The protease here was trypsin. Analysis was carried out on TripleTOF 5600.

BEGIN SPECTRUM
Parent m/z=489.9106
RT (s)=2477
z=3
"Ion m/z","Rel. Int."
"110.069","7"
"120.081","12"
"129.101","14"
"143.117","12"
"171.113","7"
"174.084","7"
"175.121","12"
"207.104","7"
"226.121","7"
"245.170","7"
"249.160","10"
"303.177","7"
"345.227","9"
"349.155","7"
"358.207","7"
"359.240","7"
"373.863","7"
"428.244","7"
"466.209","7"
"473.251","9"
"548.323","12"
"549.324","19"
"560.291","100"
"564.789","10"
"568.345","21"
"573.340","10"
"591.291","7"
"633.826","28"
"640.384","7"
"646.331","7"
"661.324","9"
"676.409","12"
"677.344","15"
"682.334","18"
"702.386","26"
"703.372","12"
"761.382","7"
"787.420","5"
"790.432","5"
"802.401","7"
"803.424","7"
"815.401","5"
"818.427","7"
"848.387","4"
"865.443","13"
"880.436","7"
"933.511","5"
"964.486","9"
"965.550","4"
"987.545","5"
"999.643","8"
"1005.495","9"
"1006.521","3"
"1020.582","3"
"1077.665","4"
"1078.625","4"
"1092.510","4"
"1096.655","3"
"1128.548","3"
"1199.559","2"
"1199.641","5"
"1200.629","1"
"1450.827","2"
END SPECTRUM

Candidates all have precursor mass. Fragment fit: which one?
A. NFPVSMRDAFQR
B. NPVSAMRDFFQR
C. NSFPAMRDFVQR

The answer is C, NSFPAMRDFVQR.

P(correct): 99%
Ion assignments: y_1 +R at 175.121, y_2 +Q at 303.177, y_4 +FV at 549.324, y_9^2 at 560.291, y_9^3 at 373.863, y_10^2 +F at 633.826, y_11^2 +S at 677.344, b_3 +NSF at 349.155, y_5-H2O at 646.331, y_6-NH3 at 803.424, y_8-NH3 at 1005.495, a_2 at 174.084, immonium F at 120.081